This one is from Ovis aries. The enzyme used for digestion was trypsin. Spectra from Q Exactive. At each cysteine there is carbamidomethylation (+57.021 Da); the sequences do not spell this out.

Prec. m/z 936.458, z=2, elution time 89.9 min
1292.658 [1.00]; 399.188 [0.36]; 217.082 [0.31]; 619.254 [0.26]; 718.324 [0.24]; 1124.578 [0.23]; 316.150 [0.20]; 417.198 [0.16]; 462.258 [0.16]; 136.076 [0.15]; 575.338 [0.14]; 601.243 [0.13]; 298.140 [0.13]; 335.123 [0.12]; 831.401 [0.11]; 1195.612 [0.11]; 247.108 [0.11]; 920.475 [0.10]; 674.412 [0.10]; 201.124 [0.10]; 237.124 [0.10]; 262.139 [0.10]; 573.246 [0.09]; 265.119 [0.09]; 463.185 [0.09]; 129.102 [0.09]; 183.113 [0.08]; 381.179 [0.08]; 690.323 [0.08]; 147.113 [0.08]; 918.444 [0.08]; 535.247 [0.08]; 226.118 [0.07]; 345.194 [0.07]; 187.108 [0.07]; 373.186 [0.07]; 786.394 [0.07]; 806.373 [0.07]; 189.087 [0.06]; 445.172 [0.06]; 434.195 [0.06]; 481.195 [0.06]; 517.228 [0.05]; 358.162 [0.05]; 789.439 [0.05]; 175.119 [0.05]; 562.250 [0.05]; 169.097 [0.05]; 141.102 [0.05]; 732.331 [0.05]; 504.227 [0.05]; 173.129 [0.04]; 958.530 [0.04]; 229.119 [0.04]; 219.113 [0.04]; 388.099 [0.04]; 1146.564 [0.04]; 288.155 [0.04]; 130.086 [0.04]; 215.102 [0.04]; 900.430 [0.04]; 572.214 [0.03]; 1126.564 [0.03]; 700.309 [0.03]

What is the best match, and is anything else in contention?
TDVTYPAGFMDVISIDK
Confidence: 99%

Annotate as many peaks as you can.
147.113 y1 | 262.139 y2 | 462.258 y4 | 575.338 y5 | 674.412 y6 | 789.439 y7 | 920.475 y8 | 1124.578 y10 | 1195.612 y11 | 1292.658 y12 | 217.082 b2 | 316.150 b3 | 417.198 b4 | 129.102 y1-H2O | 130.086 y1-NH3 | 298.140 b3-H2O | 399.188 b4-H2O | 562.250 b5-H2O | 189.087 a2 | 288.155 a3 | 141.102 PA-CO internal | 169.097 PA internal | 173.129 VT-CO internal | 183.113 VT-H2O internal | 187.108 DV-CO internal | 201.124 VT internal | 215.102 DV internal | 226.118 PAG internal | 229.119 ID internal | 237.124 TY-CO internal | 247.108 TY-H2O internal | 265.119 TY internal | 373.186 PAGF internal | 504.227 PAGFM internal | 619.254 PAGFMD internal | 136.076 Y immonium

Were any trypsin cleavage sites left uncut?
None were missed.

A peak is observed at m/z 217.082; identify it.
At m/z 217.082 the ion is b2, which denotes the first 2 residues (TD), charge 1+.

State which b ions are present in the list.
b2, b3 and b4.

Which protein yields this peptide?
Uncharacterized protein (LOC101121718, A0AC11CKX7), residues 89 to 105; number of other genes with the same peptide: 1.